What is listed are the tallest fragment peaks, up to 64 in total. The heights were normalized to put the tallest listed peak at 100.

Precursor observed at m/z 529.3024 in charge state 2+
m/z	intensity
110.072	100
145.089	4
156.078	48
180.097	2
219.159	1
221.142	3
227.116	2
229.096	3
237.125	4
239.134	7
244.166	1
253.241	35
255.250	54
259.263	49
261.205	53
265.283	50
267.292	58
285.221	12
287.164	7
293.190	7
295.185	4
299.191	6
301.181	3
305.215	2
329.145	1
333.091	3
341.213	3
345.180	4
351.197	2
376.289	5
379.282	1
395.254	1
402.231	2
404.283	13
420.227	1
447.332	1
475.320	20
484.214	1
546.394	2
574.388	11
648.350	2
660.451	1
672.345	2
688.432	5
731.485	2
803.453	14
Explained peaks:
110.072: Imm-H
156.078: y1+
305.215: tag ion
329.145: internal-VND
376.289: a1+
404.283: b1+
475.320: b2+
484.214: y4+
546.394: a3+
574.388: b3+
688.432: b4+
803.453: b5+
Assignment: [TMTpro]-VAVNDVH (prob. 0.98)
Modified residues: a TMTpro tag on the N-terminus
Backbone bonds with an ion: 6 of 6
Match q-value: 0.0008
Precursor neutral mass: 1056.590 Da

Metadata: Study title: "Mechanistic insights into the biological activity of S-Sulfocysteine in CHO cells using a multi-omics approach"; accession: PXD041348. In terms of species, the sample is from Cricetulus griseus. Enzymatic digestion was performed using trypsin. The experiment used timsTOF Pro as its mass spectrometer.